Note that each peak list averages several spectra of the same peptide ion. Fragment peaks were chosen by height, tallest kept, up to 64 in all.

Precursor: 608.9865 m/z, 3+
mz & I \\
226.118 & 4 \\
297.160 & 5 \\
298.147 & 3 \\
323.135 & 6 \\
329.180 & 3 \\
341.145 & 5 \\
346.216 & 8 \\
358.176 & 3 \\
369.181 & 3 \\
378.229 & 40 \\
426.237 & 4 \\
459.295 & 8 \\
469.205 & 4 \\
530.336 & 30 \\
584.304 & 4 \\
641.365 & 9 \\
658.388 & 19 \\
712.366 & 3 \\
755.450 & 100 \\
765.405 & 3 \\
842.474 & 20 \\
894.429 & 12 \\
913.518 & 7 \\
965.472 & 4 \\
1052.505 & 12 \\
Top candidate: ETQQKPAEASPQAIQAK
Confidence in the match: near certain
Runners-up: -
Mods: none; Matched intensity: 98%; Backbone bonds with an ion: 8 of 16; Order not shown by the fragments: E1-P6, A7-E8, Q15-K17
Fragment ions: y3 (346.216) | y4 (459.295) | y5 (530.336) | y6 (658.388) | y7 (755.450) | y7++ (378.229) | y8 (842.474) | y9 (913.518) | b6 (712.366) | b11++ (584.304) | y3-NH3 (329.180) | y6-NH3 (641.365) | b3-H2O (341.145) | b4-H2O (469.205) | b7-H2O (765.405) | b8-H2O (894.429) | b9-H2O (965.472) | b10-H2O (1052.505) | PQ internal (226.118) | PQA internal (297.160) | PAE internal (298.147) | TQQ internal (358.176) | PAEA internal (369.181) | KPAE internal (426.237)

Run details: Organism: Zea mays. Spectra were acquired by CID fragmentation.